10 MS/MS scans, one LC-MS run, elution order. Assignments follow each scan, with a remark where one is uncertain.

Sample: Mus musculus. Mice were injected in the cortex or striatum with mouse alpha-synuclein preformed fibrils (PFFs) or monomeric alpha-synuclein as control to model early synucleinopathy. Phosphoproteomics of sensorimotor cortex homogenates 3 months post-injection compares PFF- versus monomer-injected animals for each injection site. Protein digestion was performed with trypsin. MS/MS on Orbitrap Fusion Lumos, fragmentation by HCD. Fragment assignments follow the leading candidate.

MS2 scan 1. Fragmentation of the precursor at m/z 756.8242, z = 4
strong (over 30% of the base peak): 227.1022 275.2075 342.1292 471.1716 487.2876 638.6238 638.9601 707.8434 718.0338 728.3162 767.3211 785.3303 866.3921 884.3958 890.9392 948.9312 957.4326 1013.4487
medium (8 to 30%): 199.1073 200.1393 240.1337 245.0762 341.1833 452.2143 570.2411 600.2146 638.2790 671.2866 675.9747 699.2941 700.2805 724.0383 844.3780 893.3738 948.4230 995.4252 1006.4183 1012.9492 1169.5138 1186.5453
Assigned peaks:
ion	m/z
y16-98^2	957.4326
b7	785.3303
y4	487.2876
y2	275.2075
b8	884.3958
int. PEDE	471.1716
b7-18	767.3211
int. PED	342.1292
b9	1013.4487
int. PE	227.1022
b8-18	866.3921
y10-98	1186.5453
int. KPD	341.1833
b6-18	638.2790
y14-98^2	844.3780
int. PEDEV	570.2411
int. PEDEE	600.2146
y16^3	671.2866
int. PE-28	199.1073
y16^2	1006.4183
int. ED	245.0762
y14^2	893.3738
b9-18	995.4252
Putative IDs:
  EGKPEDEVEPEDEEKS[Phospho]DEEEKPDKK, probability 90%
Elemental formula: C121H191N30O58P | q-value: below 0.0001 | Taxon: Mus musculus

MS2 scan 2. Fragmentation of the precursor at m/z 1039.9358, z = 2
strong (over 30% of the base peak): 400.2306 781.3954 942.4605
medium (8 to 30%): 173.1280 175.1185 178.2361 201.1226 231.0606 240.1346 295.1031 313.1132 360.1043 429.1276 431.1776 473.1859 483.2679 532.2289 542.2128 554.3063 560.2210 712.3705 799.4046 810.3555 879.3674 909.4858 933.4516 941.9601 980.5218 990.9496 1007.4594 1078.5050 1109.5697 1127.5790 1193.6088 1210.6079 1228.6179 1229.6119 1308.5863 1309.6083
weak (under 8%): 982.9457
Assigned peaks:
ion	m/z
y3	400.2306
y7-98	712.3705
a2	173.1280
b5	560.2210
int. DDE	360.1043
y4-98	483.2679
b5-18	542.2128
precursor-98^2	990.9496
y8-18	879.3674
y1	175.1185
b2	201.1226
y8-98	799.4046
b4	431.1776
y7	810.3555
y10-18	1078.5050
int. IDDE	473.1859
a5	532.2289
y5-98	554.3063
y12-98	1308.5863
y11-98	1127.5790
int. DD	231.0606
int. IT[Phospho]	295.1031
y9-18	1007.4594
Putative IDs:
  SIDDEIT[Phospho]EAKSGTAT[Phospho]PQR, probability 50%
  SIDDEITEAKS[Phospho]GTAT[Phospho]PQR, probability 45%
The site of the modification is ambiguous.
Taxon: Mus musculus

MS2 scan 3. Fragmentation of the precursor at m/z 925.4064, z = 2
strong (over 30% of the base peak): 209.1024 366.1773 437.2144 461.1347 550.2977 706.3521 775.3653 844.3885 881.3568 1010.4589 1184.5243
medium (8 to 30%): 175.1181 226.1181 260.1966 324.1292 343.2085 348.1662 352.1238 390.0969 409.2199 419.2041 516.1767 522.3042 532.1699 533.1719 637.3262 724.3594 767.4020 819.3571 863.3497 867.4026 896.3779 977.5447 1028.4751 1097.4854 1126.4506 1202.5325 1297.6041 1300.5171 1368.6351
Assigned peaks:
ion	m/z
b4	437.2144
b3	366.1773
y6	775.3653
b5	550.2977
y7-98	844.3885
int. HA	209.1024
b7-18	706.3521
y9-98	1028.4751
y9	1126.4506
a4	409.2199
b3-18	348.1662
b6	637.3262
int. PC[Carbamidomethyl]EE	516.1767
int. DHA	324.1292
b7	724.3594
y11-98	1202.5325
y2	260.1966
a5	522.3042
y11	1300.5171
b4-18	419.2041
Putative IDs:
  LDHALSSPSS[Phospho]PC[Carbamidomethyl]EEIK, probability 90%
  LDHALSSPS[Phospho]SPC[Carbamidomethyl]EEIK, probability 10%
The site of the modification is ambiguous.
Elemental formula: C74H121N20O31PS | Taxon: Mus musculus

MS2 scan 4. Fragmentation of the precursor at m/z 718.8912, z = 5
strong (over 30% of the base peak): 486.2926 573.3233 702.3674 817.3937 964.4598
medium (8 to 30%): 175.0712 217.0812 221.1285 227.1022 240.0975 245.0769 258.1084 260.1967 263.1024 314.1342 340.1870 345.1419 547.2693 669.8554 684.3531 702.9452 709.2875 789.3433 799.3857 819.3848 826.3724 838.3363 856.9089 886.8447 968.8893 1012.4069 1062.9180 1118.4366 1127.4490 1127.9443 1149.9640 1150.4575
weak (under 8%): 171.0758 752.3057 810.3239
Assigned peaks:
ion	m/z
y7	817.3937
y4	486.2926
y5	573.3233
y6	702.3674
y8	964.4598
b2	175.0712
y2	260.1967
int. PE	227.1022
b3-18	258.1084
y6-18	684.3531
b20-98^2 13C	1150.4575
int. DE	245.0769
int. FD	263.1024
y7-18	799.3857
int. PEL	340.1870
int. ES	217.0812
int. ESP	314.1342
b4-18	345.1419
b20-98^2	1149.9640
Putative IDs:
  SSTSFDDDAGRRHS[Phospho]WHDEDDETFDESPELK, probability 35%
  SSTS[Phospho]FDDDAGRRHSWHDEDDETFDESPELK, probability 25%
  SST[Phospho]SFDDDAGRRHSWHDEDDETFDESPELK, probability 20%
The site of the modification is ambiguous.

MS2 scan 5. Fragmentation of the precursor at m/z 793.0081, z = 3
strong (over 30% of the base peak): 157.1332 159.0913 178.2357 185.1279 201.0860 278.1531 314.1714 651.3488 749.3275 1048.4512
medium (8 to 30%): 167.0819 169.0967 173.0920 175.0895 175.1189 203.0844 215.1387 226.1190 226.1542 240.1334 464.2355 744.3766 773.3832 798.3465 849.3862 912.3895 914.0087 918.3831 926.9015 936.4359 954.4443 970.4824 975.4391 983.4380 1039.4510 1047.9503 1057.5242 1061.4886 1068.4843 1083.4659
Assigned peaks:
ion	m/z
a2	157.1332
b2	185.1279
b3	314.1714
y18-98^2 13C	1048.4512
immonium W	159.0913
y2	278.1531
y17-98^2	983.4380
y19-98^2	1083.4659
y3	464.2355
y16-98^2	926.9015
b9	1057.5242
y18-98^2	1047.9503
b8	970.4824
Putative IDs:
  IAELEEERSQGSTS[Phospho]NSDWMK, probability 25%
  IAELEEERSQGSTSNS[Phospho]DWMK, probability 25%
  IAELEEERSQGS[Phospho]TSNSDWMK, probability 20%
  IAELEEERSQGST[Phospho]SNSDWMK, probability 15%
The site of the modification is ambiguous.
Taxon: Mus musculus

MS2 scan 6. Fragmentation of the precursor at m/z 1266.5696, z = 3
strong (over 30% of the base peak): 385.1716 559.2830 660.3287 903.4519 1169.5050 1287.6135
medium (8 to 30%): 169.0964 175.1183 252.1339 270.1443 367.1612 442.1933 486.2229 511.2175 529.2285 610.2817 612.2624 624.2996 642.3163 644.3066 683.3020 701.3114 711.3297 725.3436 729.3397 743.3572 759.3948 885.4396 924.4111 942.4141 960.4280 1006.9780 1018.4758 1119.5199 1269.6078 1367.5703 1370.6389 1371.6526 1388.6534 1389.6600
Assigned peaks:
ion	m/z
y5	559.2830
y13	1287.6135
int. PATD	385.1716
y6	660.3287
y9	903.4519
int. ATP	270.1443
y11	1119.5199
b11-18	942.4141
y1	175.1183
b8-18	683.3020
y13-18	1269.6078
y14-17	1371.6526
int. PA	169.0964
int. PATDG	442.1933
b8	701.3114
y6-18	642.3163
y14 13C	1389.6600
y14-18	1370.6389
y14	1388.6534
y10	1018.4758
int. ATP-18	252.1339
b11	960.4280
y9-18	885.4396
y13^2	644.3066
y7	759.3948
y21-17^2	1006.9780
Putative IDs:
  SATPATDGSATPATDGSVT[Phospho]PATDGSITPATDGSVTPATDR, probability 40%
  SATPATDGSATPATDGSVTPATDGS[Phospho]ITPATDGSVTPATDR, probability 15%
  SATPATDGSATPATDGS[Phospho]VTPATDGSITPATDGSVTPATDR, probability 15%
  SATPATDGSATPAT[Phospho]DGSVTPATDGSITPATDGSVTPATDR, probability 5%
The site of the modification is ambiguous.

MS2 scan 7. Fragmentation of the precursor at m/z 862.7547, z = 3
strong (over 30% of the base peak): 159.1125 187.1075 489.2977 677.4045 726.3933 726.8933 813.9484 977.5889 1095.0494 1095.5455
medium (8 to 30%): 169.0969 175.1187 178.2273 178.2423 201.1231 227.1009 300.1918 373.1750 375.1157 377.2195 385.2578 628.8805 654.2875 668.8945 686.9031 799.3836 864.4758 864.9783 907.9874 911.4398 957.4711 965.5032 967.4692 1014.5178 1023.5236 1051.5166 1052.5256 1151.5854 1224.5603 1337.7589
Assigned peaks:
ion	m/z
y12-98^2	677.4045
a2	159.1125
y21-98^2 13C	1095.5455
y8^2	489.2977
b2	187.1075
y12^2 13C	726.8933
y21-98^2	1095.0494
y8	977.5889
y15-98^2	813.9484
y12^2	726.3933
y17-98^2	907.9874
y1	175.1187
y16-98^2 13C	864.9783
y22-98^2	1151.5854
y18-98^2	965.5032
int. LS	201.1231
y16-98^2	864.4758
b3	300.1918
y11-98^2	628.8805
b2-18	169.0969
int. EP	227.1009
y3	385.2578
int. SGDD	375.1157
Putative IDs:
  SVLSGDDSTGSEPPLS[Phospho]PPERLPIR, probability 99%
Elemental formula: C107H177N30O42P | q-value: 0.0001 | Taxon: Mus musculus

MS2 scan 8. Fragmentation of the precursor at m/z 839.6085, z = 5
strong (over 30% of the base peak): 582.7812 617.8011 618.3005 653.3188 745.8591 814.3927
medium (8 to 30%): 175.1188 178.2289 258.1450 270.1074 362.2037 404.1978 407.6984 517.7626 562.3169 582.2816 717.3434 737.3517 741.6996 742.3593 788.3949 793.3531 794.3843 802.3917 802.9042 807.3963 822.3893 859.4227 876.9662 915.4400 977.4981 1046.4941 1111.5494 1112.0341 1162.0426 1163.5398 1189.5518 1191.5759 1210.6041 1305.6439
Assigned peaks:
ion	m/z
b13^2	745.8591
b10^2 13C	618.3005
b10^2	617.8011
b11^2	653.3188
b9^2 13C	582.7812
b6	807.3963
b9^2	582.2816
b12^2	717.3434
b13-17^2	737.3517
y21-98^2	1111.5494
b8^2	517.7626
y3	362.2037
b18-18^2	977.4981
y16^2	876.9662
int. PGD	270.1074
y2-17	258.1450
b6^2	404.1978
y5	562.3169
b14^2	802.3917
b9	1163.5398
b11	1305.6439
Putative IDs:
  RQQHEQLNEAAQGILTGPGDMS[Phospho]PSASQVHKDLQSISQK, probability 80%
  RQQHEQLNEAAQGILT[Phospho]GPGDMSPSASQVHKDLQSISQK, probability 5%
The site of the modification is ambiguous.
Taxon: Mus musculus

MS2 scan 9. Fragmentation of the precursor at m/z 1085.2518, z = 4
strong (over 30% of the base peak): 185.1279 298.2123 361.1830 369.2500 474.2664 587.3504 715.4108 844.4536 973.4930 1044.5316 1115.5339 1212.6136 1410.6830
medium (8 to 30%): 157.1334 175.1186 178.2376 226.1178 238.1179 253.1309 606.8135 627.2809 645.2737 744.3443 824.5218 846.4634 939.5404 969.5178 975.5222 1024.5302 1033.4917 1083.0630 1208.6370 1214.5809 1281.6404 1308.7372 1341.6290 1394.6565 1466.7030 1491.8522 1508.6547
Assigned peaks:
ion	m/z
y8	973.4930
y9	1044.5316
y3	361.1830
y11	1212.6136
y7	844.4536
b2	185.1279
y4	474.2664
y13-98	1410.6830
b4	369.2500
y5	587.3504
b3	298.2123
y6	715.4108
y1	175.1186
y12-98	1281.6404
y11^2	606.8135
a2	157.1334
y13	1508.6547
Putative IDs:
  IALALNKVDGPDVALKDS[Phospho]DQVAQSDGEES[Phospho]PAAEEQLLGER, probability 50%
  IALALNKVDGPDVALKDSDQVAQS[Phospho]DGEES[Phospho]PAAEEQLLGER, probability 40%
The site of the modification is ambiguous.
Taxon: Mus musculus

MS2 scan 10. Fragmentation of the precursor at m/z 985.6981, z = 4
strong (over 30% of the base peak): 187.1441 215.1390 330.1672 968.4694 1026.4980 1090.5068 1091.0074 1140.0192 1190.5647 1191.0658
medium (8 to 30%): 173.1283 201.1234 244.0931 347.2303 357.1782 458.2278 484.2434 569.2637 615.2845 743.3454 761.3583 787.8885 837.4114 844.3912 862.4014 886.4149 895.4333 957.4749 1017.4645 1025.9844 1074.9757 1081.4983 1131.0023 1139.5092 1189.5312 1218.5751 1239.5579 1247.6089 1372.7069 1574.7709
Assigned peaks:
ion	m/z
a2	187.1441
y19-98^2 13C	1091.0074
y21-98^2 13C	1191.0658
y19-98^2	1090.5068
b3	330.1672
b2	215.1390
y21-98^2	1190.5647
y17-98^2	968.4694
int. TV-28	173.1283
b11	1218.5751
y17^2	1017.4645
int. QD	244.0931
y18-98^2	1025.9844
y15-98^2	837.4114
b8-18	844.3912
y21^2	1239.5579
int. TV	201.1234
b5-18	484.2434
y15^2	886.4149
b6-18	615.2845
b8	862.4014
b7	761.3583
y18^2	1074.9757
y3	347.2303
b9-18	957.4749
y19-17^2	1131.0023
b7-18	743.3454
y12-98	1372.7069
y19^2	1139.5092
int. LQD	357.1782
y14-98^2	787.8885
y14-98	1574.7709
int. TLQD	458.2278
Putative IDs:
  TLDATMQTLQDMLTVEDFDVSDAFQHSRS[Phospho]TESIK, probability 35%
  TLDATMQTLQDMLTVEDFDVSDAFQHS[Phospho]RSTESIK, probability 25%
  TLDATMQTLQDMLTVEDFDVSDAFQHSRST[Phospho]ESIK, probability 20%
  TLDATMQTLQDMLTVEDFDVS[Phospho]DAFQHSRSTESIK, probability 5%
The site of the modification is ambiguous.
Taxon: Mus musculus